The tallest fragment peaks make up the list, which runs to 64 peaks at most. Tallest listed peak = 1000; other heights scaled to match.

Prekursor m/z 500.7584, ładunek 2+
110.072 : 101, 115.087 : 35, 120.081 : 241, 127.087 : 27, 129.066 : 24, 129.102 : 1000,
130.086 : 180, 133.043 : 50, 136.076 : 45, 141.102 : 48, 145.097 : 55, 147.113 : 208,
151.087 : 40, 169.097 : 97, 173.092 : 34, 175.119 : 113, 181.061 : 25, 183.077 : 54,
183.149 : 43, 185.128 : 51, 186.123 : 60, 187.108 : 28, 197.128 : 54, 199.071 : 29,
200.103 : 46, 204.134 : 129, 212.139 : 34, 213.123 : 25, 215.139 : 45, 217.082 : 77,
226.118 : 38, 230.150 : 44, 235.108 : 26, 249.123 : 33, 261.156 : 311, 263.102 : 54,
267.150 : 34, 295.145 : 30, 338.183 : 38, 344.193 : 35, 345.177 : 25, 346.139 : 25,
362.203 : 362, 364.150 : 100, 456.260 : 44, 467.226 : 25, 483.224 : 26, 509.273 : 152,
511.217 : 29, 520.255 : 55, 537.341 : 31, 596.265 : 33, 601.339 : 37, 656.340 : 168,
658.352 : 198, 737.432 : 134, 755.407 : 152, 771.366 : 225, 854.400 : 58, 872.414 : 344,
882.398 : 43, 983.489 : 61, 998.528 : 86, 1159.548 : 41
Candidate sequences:
1) KTDFFTGGK	firm
Calculated monoisotopic mass: 999.5025 Da
Precursor mass error: -0.3 ppm
Explained intensity: 67%
Bond coverage: 8 of 8
Order not shown by the fragments: none
Fragment assignments:
* 147.113 = y1
* 204.134 = y2
* 261.156 = y3
* 362.203 = y4
* 509.273 = y5
* 656.340 = y6
* 771.366 = y7
* 872.414 = y8
* 230.150 = b2
* 345.177 = b3
* 854.400 = b8
* 129.102 = y1-H2O
* 130.086 = y1-NH3
* 186.123 = y2-H2O
* 187.108 = y2-NH3
* 344.193 = y4-H2O
* 173.092 = y4-NH3++
* 212.139 = b2-H2O
* 213.123 = b2-NH3
* 199.071 = TD-H2O internal
* 217.082 = TD internal
* 235.108 = DF-CO internal
* 249.123 = FT internal
* 263.102 = DF internal
* 267.150 = FF-CO internal
* 295.145 = FF internal
* 346.139 = TDF-H2O internal
* 364.150 = TDF internal
* 511.217 = TDFF internal
* 120.081 = imm. F

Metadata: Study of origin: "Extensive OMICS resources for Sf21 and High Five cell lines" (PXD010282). The study's record names Spodoptera frugiperda and Trichoplusia ni. Experimental condition: strain: Sf21; material: cells; extract: tryptic peptides, high pH reversed-phase prefractionated; method: MaxQuant Andromeda peak list, HCD FTMS. The peptides result from digestion with trypsin. These are deconvoluted peaks, so an ion of higher charge, the precursor included, can appear at its 1+ m/z.